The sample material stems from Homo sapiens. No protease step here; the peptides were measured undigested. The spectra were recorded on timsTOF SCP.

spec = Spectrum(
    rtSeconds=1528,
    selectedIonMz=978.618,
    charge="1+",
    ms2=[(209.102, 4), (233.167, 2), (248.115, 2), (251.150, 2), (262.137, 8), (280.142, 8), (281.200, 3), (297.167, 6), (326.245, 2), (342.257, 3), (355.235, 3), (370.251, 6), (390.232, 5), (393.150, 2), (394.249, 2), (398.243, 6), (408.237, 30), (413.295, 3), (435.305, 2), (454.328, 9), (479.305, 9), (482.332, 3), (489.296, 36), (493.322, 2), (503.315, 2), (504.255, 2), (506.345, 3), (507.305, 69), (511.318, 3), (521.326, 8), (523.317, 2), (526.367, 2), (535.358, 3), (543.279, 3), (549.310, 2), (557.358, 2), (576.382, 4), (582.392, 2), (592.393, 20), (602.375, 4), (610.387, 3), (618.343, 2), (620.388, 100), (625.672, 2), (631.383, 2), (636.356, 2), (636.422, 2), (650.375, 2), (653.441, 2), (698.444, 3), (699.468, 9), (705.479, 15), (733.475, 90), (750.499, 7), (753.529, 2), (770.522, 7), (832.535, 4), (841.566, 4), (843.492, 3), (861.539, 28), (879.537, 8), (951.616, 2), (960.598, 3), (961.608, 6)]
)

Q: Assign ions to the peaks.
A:
m/z 699.468: y6
m/z 770.522: y7
m/z 841.566: y8
m/z 209.102: b2
m/z 280.142: b3
m/z 408.237: b4
m/z 507.305: b5
m/z 620.388: b6
m/z 733.475: b7
m/z 861.539: b8
m/z 390.232: b4-H2O
m/z 489.296: b5-H2O
m/z 602.375: b6-H2O
m/z 479.305: a5
m/z 592.393: a6
m/z 705.479: a7
m/z 960.598: precursor-H2O
m/z 961.608: precursor-NH3
m/z 326.245: internal VIL
m/z 355.235: internal ILQ
m/z 370.251: internal AAKV

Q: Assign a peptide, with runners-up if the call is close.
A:
#1 HAAKVILQV 0.99

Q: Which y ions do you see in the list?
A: y6, y7 and y8.